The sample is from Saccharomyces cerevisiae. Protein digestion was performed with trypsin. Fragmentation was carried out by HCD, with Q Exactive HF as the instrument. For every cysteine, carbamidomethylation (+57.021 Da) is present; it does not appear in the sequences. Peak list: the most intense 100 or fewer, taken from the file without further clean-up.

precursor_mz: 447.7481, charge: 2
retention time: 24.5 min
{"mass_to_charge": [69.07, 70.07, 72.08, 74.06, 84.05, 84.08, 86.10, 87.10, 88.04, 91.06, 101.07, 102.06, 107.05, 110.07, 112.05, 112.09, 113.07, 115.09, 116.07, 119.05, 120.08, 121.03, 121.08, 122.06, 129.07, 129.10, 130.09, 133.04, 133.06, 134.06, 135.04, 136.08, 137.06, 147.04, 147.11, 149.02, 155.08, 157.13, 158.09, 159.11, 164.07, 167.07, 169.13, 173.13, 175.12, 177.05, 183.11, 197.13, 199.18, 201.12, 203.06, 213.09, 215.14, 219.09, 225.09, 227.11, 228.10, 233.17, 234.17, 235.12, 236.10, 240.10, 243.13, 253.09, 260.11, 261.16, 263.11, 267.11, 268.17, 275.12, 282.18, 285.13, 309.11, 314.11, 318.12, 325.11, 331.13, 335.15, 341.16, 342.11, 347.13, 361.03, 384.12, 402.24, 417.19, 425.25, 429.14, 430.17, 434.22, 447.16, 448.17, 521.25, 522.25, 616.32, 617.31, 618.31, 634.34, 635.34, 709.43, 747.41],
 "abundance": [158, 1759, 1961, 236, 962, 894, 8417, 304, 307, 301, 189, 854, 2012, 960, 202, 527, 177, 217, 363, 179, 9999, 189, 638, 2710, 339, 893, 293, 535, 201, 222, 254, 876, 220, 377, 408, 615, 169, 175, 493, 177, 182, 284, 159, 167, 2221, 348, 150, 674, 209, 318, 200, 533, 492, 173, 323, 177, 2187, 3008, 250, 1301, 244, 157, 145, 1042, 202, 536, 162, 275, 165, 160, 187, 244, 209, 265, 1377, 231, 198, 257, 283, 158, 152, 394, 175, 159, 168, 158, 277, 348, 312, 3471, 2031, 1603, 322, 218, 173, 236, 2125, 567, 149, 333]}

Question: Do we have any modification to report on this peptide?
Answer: No, none to report.

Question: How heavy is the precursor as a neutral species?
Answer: Take the m/z, subtract 1.00728, multiply what remains by 2, and you get 893.482 Da.

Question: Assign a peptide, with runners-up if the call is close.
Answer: FLLSVCR, probability 0.99

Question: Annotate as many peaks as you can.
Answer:
72.08,Imm-V
86.10,Imm-L/I
87.10,Imm-L/I isotope
112.09,Imm-R-NH3
120.08,Imm-F
121.08,Imm-F isotope
133.04,Imm-C(cam)
158.09,y1-NH3
173.13,internal LS-CO
175.12,y1
183.11,internal LS-H2O
201.12,internal LS
233.17,a2
234.17,a2 isotope
260.11,internal VC
261.16,b2
318.12,y2-NH3
335.15,y2
417.19,y3-NH3
434.22,y3
521.25,y4
522.25,y4 isotope
616.32,y5-H2O
617.31,y5-NH3
634.34,y5
635.34,y5 isotope
747.41,y6